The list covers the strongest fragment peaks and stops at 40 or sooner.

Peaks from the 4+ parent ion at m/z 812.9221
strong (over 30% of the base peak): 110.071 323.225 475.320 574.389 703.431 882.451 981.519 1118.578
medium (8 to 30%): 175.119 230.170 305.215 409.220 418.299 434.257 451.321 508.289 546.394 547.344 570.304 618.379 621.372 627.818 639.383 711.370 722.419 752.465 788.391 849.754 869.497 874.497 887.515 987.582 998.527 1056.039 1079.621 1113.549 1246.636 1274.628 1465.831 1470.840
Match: [TMTpro]-LVDLGLEPSESDC[Carbamidomethyl]IAVQHVC[Carbamidomethyl]TIVSFR
Confidence: 90%
Mods: a TMTpro tag on the N-terminus, carbamidomethylation on C13 and carbamidomethylation on C20; Chemical formula: C135[13C]7H231N35[15N]2O45S2; Precursor error: +1.6 ppm; Matched intensity: 34%; Protein's organism: Mus musculus; Measured neutral mass: 3247.659 Da; Order not fixed by the main ion series: V2-V16, S24-F25
Labelled peaks: {"110.07": "imm(H)", "175.12": "y1", "305.22": "whole tag", "409.22": "y3", "418.30": "b1", "508.29": "y4", "621.37": "y5", "722.42": "y6", "882.45": "y7", "981.52": "y8", "1118.58": "y9", "1246.64": "y10"}

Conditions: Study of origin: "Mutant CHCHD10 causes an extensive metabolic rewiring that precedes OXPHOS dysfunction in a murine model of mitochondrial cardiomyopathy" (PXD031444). The sample analysed here came from Mus musculus. Conditions of this sample: material: heart. Enzyme: trypsin. The mass spectrometer used was Orbitrap Fusion Lumos, with HCD as the fragmentation method.